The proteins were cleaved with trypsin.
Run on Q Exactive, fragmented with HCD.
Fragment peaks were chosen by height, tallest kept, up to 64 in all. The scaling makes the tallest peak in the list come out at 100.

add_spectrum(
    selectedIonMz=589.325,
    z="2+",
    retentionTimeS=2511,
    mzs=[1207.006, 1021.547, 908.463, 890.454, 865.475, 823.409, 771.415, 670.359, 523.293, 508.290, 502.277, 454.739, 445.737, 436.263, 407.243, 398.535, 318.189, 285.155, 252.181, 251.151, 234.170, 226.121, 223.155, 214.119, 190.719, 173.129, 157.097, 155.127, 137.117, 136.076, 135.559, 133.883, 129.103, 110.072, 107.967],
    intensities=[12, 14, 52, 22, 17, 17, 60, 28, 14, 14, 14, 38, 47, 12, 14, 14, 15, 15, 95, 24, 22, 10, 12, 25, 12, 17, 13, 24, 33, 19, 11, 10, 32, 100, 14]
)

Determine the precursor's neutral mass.
The m/z less the proton mass (1.00728), all multiplied by 2, is 1176.635 Da.

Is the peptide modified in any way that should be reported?
The answer is yes: a heavy SILAC label on K11.

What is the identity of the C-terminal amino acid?
Lysine [K].

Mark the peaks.
155.127 -> y1 +K(+8), 252.181 -> y2 +P, 436.263 -> y4 +PS, 523.293 -> y5 +S, 670.359 -> y6 +F, 771.415 -> y7 +T, 908.463 -> y8 +H, 454.739 -> y8(2+), 1021.547 -> y9 +L, 157.097 -> b2 +GV, 407.243 -> b4 +LH, 508.290 -> b5 +T, 137.117 -> y1-18, 234.170 -> y2-18, 890.454 -> y8-18, 445.737 -> y8-18(2+), 502.277 -> y9-18(2+), 129.103 -> a2, 223.155 -> int. LH-28, 251.151 -> int. LH, 110.072 -> H immonium

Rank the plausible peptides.
GVLHTFSPSPK(+8) 0.99

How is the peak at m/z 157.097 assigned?
The signal at m/z 157.097 corresponds to b2, namely the first 2 residues (GV), charge 1+.